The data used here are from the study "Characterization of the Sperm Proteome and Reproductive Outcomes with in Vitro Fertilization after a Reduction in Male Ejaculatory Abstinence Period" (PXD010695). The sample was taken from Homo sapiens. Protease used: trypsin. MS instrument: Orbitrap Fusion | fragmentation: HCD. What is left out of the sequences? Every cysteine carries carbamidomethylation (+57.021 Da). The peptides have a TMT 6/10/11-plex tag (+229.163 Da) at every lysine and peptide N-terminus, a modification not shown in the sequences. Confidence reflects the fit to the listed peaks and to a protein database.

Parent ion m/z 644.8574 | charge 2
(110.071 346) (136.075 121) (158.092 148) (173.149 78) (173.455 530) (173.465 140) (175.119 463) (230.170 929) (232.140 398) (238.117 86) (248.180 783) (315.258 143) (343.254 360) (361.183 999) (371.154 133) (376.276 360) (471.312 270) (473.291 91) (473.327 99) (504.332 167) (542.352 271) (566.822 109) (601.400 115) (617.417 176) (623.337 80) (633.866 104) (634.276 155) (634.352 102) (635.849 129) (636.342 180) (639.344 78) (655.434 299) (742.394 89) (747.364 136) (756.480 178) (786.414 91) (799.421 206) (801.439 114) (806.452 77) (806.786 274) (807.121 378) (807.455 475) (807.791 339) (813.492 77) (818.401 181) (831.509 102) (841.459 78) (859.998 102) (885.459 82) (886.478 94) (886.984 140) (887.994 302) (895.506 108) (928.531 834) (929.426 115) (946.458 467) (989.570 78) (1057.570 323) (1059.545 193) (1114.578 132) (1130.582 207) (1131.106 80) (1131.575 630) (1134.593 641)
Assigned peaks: y1 = 175.119, y2 = 232.140, y3 = 361.183, y6 = 634.276, y7 = 747.364, y8 = 818.401, y9 = 946.458, b1 = 343.254, b2 = 471.312, b3 = 542.352, b4 = 655.434, b5 = 756.480, b6 = 813.492, b7 = 928.531, b8 = 1057.570, y1-NH3 = 158.092, y9-NH3 = 929.426, a1 = 315.258, p-H2O++ = 635.849, p-NH3++ = 636.342, whole tag = 230.170
Matches:
1. LQALTGN[Deamidated]EGR | firm, 99%
Modifications: deamidation on N7 | Monoisotopic mass: 1287.6986 Da | Share of listed intensity explained: 45% | Bond coverage: 9 of 9 | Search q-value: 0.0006 | Protein: Anamorsin (CIAPIN1, Q6FI81) | Organism: Homo sapiens | Measured neutral mass: 1287.700 Da | Order not fixed by the main ion series: none